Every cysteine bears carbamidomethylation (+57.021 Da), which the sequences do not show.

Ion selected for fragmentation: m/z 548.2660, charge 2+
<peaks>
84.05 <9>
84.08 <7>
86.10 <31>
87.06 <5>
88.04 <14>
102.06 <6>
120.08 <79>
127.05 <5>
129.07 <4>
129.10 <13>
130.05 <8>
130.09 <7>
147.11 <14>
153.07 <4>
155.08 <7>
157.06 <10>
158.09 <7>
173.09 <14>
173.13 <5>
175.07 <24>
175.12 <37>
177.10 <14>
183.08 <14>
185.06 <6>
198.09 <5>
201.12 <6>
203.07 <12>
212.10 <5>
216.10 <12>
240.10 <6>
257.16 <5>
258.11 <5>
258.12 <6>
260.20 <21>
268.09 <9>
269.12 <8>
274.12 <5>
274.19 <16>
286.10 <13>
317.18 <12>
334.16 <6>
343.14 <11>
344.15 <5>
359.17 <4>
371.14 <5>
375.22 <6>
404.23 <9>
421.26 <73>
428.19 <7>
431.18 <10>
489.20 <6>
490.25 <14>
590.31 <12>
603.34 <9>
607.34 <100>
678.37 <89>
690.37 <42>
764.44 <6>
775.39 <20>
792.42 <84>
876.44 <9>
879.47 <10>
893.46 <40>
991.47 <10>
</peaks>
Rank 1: DSTNAWFVR
Probability: 99%
Molecular formula: C49H70N14O15
Calculated monoisotopic mass: 1094.5145 Da
Error: +2.7 ppm
Share of listed intensity explained: 64%
Bonds covered: 7 of 8
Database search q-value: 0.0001
Neutral mass: 1094.517 Da
Ions assigned:
- Imm-N, 87.06
- a1+, 88.04
- Imm-F, 120.08
- y1-NH3+, 158.09
- a2+, 175.07
- y1+, 175.12
- b2-H2O+, 185.06
- int TN-H2O, 198.09
- b2+, 203.07
- int TN, 216.10
- y2-NH3+, 257.16
- int AW, 258.12
- y2+, 274.19
- b3-H2O+, 286.10
- int WF, 334.16
- y3-NH3+, 404.23
- y3+, 421.26
- b5+, 489.20
- y4-NH3+, 590.31
- y4+, 607.34
- y5+, 678.37
- y6-NH3+, 775.39
- y6+, 792.42
- y7-NH3+, 876.44
- y7+, 893.46

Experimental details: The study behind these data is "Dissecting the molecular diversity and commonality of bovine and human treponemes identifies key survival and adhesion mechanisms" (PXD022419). Sample conditions: organism: Treponema phagedenis; material: cell pellet. The enzyme used for digestion was trypsin. Which instrument? Q Exactive.